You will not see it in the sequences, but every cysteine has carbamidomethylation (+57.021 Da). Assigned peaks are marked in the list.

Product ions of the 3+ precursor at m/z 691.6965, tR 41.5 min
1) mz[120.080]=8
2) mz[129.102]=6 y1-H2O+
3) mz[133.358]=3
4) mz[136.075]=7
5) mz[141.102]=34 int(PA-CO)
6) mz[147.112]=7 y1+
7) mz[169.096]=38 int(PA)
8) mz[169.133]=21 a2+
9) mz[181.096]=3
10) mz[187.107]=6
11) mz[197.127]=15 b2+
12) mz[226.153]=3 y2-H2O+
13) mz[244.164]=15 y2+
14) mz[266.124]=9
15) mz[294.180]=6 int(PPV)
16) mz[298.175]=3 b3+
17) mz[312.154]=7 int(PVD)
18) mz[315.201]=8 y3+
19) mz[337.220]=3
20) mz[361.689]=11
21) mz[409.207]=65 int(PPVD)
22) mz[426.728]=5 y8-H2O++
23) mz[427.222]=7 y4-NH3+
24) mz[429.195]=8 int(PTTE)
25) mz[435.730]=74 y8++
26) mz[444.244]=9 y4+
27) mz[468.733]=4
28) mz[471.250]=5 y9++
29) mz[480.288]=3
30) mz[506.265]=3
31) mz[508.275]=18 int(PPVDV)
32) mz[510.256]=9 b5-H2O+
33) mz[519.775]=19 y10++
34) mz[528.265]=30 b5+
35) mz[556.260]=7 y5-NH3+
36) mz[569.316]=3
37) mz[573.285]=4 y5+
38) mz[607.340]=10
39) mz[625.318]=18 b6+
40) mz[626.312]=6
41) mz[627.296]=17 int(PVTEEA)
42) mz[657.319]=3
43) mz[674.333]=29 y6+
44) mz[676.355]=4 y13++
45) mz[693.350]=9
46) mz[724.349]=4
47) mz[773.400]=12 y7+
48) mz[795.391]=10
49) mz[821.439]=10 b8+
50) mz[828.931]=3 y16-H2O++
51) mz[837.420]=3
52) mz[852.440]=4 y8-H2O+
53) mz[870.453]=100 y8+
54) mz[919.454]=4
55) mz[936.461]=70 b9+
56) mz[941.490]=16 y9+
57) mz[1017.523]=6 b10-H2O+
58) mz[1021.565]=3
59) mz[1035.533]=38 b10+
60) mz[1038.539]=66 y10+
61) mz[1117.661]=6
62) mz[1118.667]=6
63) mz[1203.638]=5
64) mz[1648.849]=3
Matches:
  VPTTEPPVDVPAPVTEEAPK, confident
Precursor mass error: -0.0 ppm | Bonds covered: 17 of 19 | Protein: Calponin homology domain-containing protein (chdp-1, P91027) | Species: Caenorhabditis elegans | Observed mass: 2072.068 Da

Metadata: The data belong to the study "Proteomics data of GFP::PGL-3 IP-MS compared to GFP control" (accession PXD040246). The biological material was derived from Caenorhabditis elegans. The proteins had been digested by trypsin. The instrument in this experiment was Orbitrap Exploris 480; ions were fragmented by HCD.